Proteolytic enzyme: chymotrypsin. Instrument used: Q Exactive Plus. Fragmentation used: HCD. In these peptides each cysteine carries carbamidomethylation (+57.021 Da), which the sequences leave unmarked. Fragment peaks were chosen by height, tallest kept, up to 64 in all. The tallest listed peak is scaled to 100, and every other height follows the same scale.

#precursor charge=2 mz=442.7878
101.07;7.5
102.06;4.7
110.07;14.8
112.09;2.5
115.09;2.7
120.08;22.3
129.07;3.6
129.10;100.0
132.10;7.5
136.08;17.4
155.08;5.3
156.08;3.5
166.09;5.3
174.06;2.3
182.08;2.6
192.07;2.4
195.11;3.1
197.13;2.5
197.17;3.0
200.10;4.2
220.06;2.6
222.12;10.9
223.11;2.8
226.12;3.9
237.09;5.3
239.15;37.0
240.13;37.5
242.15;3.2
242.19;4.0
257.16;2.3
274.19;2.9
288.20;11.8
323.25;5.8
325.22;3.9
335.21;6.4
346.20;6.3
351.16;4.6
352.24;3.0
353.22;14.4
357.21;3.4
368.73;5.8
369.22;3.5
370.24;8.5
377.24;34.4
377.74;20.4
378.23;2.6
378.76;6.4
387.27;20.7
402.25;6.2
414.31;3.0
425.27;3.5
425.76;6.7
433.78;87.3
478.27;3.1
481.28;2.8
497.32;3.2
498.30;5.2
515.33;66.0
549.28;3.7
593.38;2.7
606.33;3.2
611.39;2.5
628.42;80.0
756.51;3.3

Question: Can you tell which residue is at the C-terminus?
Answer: Residue: leucine or isoleucine (L/I).

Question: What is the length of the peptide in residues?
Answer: Residue count: 7.

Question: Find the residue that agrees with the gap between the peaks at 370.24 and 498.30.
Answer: A gap of 128.06 fits glutamine (Q), residue mass 128.06.

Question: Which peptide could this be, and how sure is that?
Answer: QKIQVRL
Assignment confidence: probable
Not ruled out: QKLQLRV [outside chance]
More than one peptide fits the precursor and some of the fragments.

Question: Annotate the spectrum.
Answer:
- a1+, 101.07
- imm(R-NH3), 112.09
- y1+, 132.10
- b2-H2O+, 239.15
- b2-NH3+, 240.13
- int(IQ), 242.15
- int(KI), 242.19
- b2+, 257.16
- y2+, 288.20
- b3-H2O+, 352.24
- b3-NH3+, 353.22
- b6-NH3++, 368.73
- b3+, 370.24
- b6++, 377.24
- y6++, 378.76
- y3+, 387.27
- precursor-H2O++, 433.78
- b4-NH3+, 481.28
- y4-H2O+, 497.32
- b4+, 498.30
- y4+, 515.33
- y5-NH3+, 611.39
- y5+, 628.42
- y6+, 756.51